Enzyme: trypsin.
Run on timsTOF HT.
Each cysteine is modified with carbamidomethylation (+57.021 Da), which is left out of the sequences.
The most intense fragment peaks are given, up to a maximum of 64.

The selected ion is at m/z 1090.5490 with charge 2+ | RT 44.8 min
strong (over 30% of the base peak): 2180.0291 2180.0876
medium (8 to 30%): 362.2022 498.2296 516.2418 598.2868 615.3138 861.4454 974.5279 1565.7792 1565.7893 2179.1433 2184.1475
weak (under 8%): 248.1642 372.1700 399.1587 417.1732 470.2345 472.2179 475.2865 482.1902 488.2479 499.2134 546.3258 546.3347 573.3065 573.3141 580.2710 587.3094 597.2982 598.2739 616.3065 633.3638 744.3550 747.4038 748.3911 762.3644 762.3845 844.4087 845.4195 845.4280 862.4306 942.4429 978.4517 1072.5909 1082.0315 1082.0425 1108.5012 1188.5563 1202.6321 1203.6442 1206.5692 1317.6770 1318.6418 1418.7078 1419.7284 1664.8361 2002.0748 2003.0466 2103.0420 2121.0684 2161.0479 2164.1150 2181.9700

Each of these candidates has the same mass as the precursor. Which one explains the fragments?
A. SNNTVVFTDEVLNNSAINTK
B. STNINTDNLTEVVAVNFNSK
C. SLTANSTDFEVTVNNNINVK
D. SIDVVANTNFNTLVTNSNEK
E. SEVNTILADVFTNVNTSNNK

Candidate A: SNNTVVFTDEVLNNSAINTK. Series b and y, matched ions: 19 for A, 0 for B, 0 for C, 0 for D and 0 for E.

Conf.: 0.99
What each peak is: y2 248.1642; y3 362.2022; b4-H2O 399.1587; b4 417.1732; y4 475.2865; a5 488.2479; b5-H2O 498.2296; b5-NH3 499.2134; b5 516.2418; y5 546.3258; b6-H2O 597.2982; b6-NH3 598.2868; b6 615.3138; y6 633.3638; b7-H2O 744.3550; y7 747.4038; b7 762.3845; y8-NH3 844.4087; b8-H2O 845.4195; y8 861.4454; y9 974.5279; b9 978.4517; precursor-NH3^2 1082.0315; b11-H2O 1188.5563; y11 1202.6321; y11+i 1203.6442; b11 1206.5692; y12 1317.6770; y13 1418.7078; y14 1565.7792; y15 1664.8361; precursor 2180.0876